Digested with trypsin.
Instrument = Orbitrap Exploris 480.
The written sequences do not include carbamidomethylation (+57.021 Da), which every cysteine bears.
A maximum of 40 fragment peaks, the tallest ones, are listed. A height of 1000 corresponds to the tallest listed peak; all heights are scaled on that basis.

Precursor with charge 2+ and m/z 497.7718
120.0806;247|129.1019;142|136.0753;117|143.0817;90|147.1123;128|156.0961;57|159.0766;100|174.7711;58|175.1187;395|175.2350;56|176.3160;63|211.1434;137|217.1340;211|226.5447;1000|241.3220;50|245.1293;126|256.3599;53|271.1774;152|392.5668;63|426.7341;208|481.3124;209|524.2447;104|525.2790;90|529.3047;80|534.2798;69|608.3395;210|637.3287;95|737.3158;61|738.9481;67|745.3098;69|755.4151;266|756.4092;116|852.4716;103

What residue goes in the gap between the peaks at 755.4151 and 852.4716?
The separation is 97.0565, consistent with proline (P) at residue mass 97.0528.

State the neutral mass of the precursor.
993.529 Da, i.e. (m/z − 1.00728) × 2.

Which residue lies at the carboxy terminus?
Lysine (K).

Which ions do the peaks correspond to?
147.1123 y1, 608.3395 y5, 755.4151 y6, 852.4716 y7, 426.7341 y7 2+, 143.0817 b2, 129.1019 y1-H2O, 120.0806 F immonium

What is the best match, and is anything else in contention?
AAPFLNSFK
Certainty: high, 98%

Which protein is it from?
Transcription factor (DAEQUDRAFT_696411, A0A165MPC0, Daedalea quercina), residues 500 to 508; the same sequence is also encoded elsewhere (other genes: 1).

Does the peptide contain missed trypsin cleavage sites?
None.

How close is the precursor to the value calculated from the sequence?
The error is +0.7 ppm relative to the theoretical m/z of 497.7715.

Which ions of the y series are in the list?
y1, y5, y6 and y7.